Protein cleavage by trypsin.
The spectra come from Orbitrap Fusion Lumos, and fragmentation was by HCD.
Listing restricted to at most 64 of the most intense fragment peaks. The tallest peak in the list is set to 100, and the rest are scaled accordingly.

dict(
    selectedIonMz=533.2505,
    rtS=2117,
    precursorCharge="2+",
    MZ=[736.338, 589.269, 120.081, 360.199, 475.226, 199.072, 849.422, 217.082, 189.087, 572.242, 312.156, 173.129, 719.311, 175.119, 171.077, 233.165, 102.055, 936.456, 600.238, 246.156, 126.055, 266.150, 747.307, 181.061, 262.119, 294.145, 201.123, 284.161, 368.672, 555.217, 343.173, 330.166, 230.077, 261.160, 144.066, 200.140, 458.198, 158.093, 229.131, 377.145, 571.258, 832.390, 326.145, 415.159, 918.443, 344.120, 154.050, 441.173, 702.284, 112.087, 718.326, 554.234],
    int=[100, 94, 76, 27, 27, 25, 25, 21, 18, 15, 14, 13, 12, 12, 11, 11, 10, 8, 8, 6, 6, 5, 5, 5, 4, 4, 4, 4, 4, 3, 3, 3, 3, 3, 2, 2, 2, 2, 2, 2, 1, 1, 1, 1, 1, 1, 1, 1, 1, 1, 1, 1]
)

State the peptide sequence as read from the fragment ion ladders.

Precursor m/z 533.2505 at 2+ works out to 1064.486 Da neutral mass.

y ions in order from the C-terminus, measured from water plus a proton (19.018):
y1 175.119: +156.101 = R
y2 246.156: +71.037 = A
y3 360.199: +114.043 = N
y4 475.226: +115.027 = D
y5 589.269: +114.043 = N
y6 736.338: +147.069 = F
y7 849.422: +113.084 = L/I
y8 936.456: +87.034 = S
What remains between the final y ion and the whole peptide (MH+)? 129.04 = E

b series | from N-terminus | start H+ (1.007):
b2 217.082: +216.075 = a mass that would fit D + T, or E + S
b3 330.166: +113.084 = L/I

Record: peptide ESLFNDNAR, matched; mass 1064.489 Da, calculated. The masses do not tell L from I, so that choice is not read from the ladders.

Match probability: 99%
Fragment assignments: a1 = 102.055 | imm. R-NH3 = 112.087 | imm. F = 120.081 | y1-NH3 = 158.093 | internal-SL-CO = 173.129 | y1 = 175.119 | a2 = 189.087 | b2-H2O = 199.072 | internal-SL = 201.123 | b2 = 217.082 | y2-NH3 = 229.131 | internal-ND = 230.077 | internal-LF-CO = 233.165 | y2 = 246.156 | internal-LF = 261.160 | internal-FN = 262.119 | b3-H2O = 312.156 | b3 = 330.166 | y3-NH3 = 343.173 | internal-NDN = 344.120 | y3 = 360.199 | y6^2+ = 368.672 | internal-FND = 377.145 | internal-NDNA = 415.159 | y4-NH3 = 458.198 | y4 = 475.226 | y5-H2O = 571.258 | y5-NH3 = 572.242 | y5 = 589.269 | y6-H2O = 718.326 | y6-NH3 = 719.311 | y6 = 736.338 | y7-NH3 = 832.390 | y7 = 849.422 | y8-H2O = 918.443 | y8 = 936.456